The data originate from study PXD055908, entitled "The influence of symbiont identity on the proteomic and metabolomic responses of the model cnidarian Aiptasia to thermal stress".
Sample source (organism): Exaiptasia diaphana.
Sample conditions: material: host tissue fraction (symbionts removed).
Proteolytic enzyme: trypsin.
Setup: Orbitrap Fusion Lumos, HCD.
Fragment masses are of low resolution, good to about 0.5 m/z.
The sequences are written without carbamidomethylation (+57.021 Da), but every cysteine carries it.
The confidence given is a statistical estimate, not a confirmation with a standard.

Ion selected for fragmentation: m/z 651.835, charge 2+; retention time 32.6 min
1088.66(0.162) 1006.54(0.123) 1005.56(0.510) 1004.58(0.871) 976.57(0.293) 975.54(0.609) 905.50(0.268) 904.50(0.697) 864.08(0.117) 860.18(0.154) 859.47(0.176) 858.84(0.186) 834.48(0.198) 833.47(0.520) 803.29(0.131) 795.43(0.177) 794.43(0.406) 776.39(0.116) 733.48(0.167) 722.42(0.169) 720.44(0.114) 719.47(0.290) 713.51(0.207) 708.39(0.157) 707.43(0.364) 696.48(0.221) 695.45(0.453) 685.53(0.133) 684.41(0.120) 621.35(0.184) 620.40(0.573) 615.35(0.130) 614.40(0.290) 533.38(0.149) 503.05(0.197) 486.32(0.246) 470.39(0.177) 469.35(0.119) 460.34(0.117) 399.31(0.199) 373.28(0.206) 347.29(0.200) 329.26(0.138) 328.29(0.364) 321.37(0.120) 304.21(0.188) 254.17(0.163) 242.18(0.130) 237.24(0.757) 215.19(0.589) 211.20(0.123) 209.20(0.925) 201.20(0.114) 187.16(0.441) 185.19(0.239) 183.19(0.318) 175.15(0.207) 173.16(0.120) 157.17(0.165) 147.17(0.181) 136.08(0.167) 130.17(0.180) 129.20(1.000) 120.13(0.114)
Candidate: DVLAANVSADTAR 99%
PTMs: none
Chemical formula: C53H91N17O21
Backbone bonds with an ion: 9 of 12
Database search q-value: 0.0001
Source protein: Uncharacterized protein (A0A913WWE5)
Measured neutral mass: 1301.655 Da
Explained peaks:
157.17	y1-H2O
175.15	y1
187.16	a2
215.19	b2
328.29	b3
347.29	y3
399.31	b4
470.39	b5
533.38	y5
620.40	y6
621.35	y6 isotope
719.47	y7
720.44	y7 isotope
833.47	y8
834.48	y8 isotope
904.50	y9
905.50	y9 isotope
975.54	y10
976.57	y10 isotope
1088.66	y11